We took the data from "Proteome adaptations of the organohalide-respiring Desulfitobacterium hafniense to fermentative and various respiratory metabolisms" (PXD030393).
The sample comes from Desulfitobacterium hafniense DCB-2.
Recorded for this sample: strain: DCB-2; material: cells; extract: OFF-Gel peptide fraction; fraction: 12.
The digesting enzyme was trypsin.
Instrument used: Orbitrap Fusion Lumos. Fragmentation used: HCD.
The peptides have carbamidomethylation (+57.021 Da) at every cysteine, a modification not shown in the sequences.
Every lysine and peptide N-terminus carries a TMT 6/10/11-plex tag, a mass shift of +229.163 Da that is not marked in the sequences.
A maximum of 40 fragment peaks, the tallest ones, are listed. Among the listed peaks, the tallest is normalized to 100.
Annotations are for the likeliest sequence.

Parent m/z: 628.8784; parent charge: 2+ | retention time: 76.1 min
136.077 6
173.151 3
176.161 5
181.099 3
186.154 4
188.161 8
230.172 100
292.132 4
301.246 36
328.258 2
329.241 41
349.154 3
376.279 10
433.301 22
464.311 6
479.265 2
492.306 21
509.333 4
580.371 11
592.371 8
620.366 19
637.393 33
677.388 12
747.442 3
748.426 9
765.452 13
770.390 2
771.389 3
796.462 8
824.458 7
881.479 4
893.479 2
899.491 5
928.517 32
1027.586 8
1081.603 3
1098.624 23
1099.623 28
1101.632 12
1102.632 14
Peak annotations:
| m/z | ion |
|---|---|
| 136.08 | immonium Y |
| 230.17 | cleaved tag |
| 292.13 | int. YQ |
| 301.25 | a1 |
| 329.24 | b1 |
| 349.15 | int. YQG |
| 376.28 | y1 |
| 433.30 | y2 |
| 464.31 | a2 |
| 492.31 | b2 |
| 580.37 | y3 |
| 592.37 | a3 |
| 620.37 | b3 |
| 637.39 | y4 |
| 677.39 | b4 |
| 748.43 | y5-NH3 |
| 765.45 | y5 |
| 796.46 | a5 |
| 824.46 | b5 |
| 881.48 | b6 |
| 928.52 | y6 |
Proposed sequence: VYQGFGK (99%)
Molecular formula: C54[13C]8H95N11[15N]2O14 | Calculated monoisotopic mass: 1255.7331 Da | Precursor error: +7.3 ppm | Matched intensity: 75% | Bond coverage: 6 of 6 | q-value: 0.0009 | Protein: Aconitate hydratase domain protein (Dhaf_1133, B8FZW9) | Position in protein: 524-530 | Neutral mass: 1255.742 Da | Stretches of unproven order: none